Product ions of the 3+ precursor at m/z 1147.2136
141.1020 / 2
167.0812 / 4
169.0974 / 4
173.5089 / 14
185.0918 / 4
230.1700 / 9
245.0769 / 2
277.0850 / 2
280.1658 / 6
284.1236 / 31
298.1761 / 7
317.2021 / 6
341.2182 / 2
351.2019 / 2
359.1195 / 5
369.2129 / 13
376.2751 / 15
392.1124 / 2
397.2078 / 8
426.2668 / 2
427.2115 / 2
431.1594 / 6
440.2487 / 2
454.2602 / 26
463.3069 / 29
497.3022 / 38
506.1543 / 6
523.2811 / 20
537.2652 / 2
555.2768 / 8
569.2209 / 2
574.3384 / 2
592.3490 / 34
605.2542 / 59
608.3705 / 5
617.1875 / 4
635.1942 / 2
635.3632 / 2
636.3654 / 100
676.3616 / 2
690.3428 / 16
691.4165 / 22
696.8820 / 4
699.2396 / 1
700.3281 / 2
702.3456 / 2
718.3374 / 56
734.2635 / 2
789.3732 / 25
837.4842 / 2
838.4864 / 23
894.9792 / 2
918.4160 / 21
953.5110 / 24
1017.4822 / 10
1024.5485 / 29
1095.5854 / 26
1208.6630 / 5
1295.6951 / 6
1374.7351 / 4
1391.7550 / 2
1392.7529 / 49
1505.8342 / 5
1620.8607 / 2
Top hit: [TMT6plex]-SHC[Trioxidation]IAEVENDEM[Oxidation]PADLPSLAADFVESK[TMT6plex], 0.90
Mods: a TMT 6/10/11-plex tag on the N-terminus, trioxidation on C3, oxidation on M12 and a TMT 6/10/11-plex tag on K27
Elemental formula: C140[13C]8H233N33[15N]2O54S2
Monoisotopic mass: 3438.6213 Da
Precursor error: -0.7 ppm
Explained intensity: 75%
Bonds covered: 21 of 26
Peaks accounted for: 376.2751 is y1, 463.3069 is y2, 592.3490 is y3, 691.4165 is y4, 838.4864 is y5, 953.5110 is y6, 1024.5485 is y7, 1095.5854 is y8, 1208.6630 is y9, 1295.6951 is y10, 1392.7529 is y11, 696.8820 is y11^2+, 1505.8342 is y12, 1620.8607 is y13, 894.9792 is y15^2+, 317.2021 is b1, 454.2602 is b2, 605.2542 is b3, 718.3374 is b4, 789.3732 is b5, 918.4160 is b6, 1017.4822 is b7, 574.3384 is y3-18, 1374.7351 is y11-18, 700.3281 is b4-18, 426.2668 is a2, 690.3428 is a4, 141.1020 is internal PA-28, 167.0812 is internal PS-18, 169.0974 is internal PA, 185.0918 is internal PS, 245.0769 is internal DE, 277.0850 is internal EM[Oxidation], 280.1658 is internal LPS-18, 284.1236 is internal PAD, 298.1761 is internal LPS, 359.1195 is internal END, 369.2129 is internal PSLA, 392.1124 is internal DEM[Oxidation], 397.2078 is internal PADL, 431.1594 is internal M[Oxidation]PAD, 440.2487 is internal PSLAA, 506.1543 is internal NDEM[Oxidation], 555.2768 is internal PSLAAD, 230.1700 is tag ion

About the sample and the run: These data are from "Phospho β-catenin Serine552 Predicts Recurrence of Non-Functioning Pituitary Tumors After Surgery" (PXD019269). Sampled organism(s): Homo sapiens. Sample conditions: material: pituitary tumour tissue; clinical group: non-functioning pituitary tumour; extract: TiO2 phosphopeptide enrichment; tmt channels: non-invasive/non-recurrent (126), invasive (127, 129), recurrent (130); fraction: bRPLC fraction 10. Proteins were subjected to digestion with trypsin. Acquisition: HCD on LTQ Orbitrap.